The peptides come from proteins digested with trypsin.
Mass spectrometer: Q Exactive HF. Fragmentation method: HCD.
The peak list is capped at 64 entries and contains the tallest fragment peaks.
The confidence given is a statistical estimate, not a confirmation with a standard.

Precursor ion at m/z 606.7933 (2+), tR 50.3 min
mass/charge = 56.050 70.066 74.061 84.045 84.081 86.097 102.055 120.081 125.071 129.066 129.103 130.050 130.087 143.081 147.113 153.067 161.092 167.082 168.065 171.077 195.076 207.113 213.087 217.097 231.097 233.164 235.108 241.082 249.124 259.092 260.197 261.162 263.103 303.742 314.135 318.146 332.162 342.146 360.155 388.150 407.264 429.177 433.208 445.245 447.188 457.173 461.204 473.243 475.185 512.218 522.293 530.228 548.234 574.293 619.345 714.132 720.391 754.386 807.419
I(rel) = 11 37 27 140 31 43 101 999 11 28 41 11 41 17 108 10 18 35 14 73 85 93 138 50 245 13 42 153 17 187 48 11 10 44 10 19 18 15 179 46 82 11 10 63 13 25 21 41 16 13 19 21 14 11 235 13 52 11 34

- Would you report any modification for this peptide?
  No, none.

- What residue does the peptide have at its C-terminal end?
  Lysine, written K.

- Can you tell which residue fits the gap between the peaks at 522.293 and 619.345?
  A residue mass of 97.053, that of proline (P), matches the observed gap of 97.052.

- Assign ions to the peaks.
  147.113 [y1], 260.197 [y2], 407.264 [y3], 522.293 [y4], 619.345 [y5], 720.391 [y6], 807.419 [y7], 259.092 [b2], 129.103 [y1-H2O], 130.087 [y1-NH3], 241.082 [b2-H2O], 388.150 [b3-H2O], 475.185 [b4-H2O], 102.055 [a1], 231.097 [a2], 207.113 [FS-CO internal], 213.087 [PD internal], 217.097 [FS-H2O internal], 233.164 [FI-CO internal], 235.108 [FS internal], 261.162 [FI internal], 263.103 [DF internal], 314.135 [TPD internal], 360.155 [PDF internal], 433.208 [FSTP internal], 461.204 [TPDF internal], 70.066 [immonium P], 74.061 [immonium T], 84.045 [immonium E-H2O], 84.081 [immonium K-NH3], 86.097 [immonium L/I], 120.081 [immonium F]

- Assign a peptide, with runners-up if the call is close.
  EEFSTPDFIK
Est. probability: 99%

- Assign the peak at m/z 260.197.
  The peak at m/z 260.197 is assigned to y2, which represents the last 2 residues (IK), charge 1+.

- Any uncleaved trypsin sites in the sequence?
  No site was missed.

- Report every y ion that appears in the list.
  y1, y2, y3, y4, y5, y6 and y7.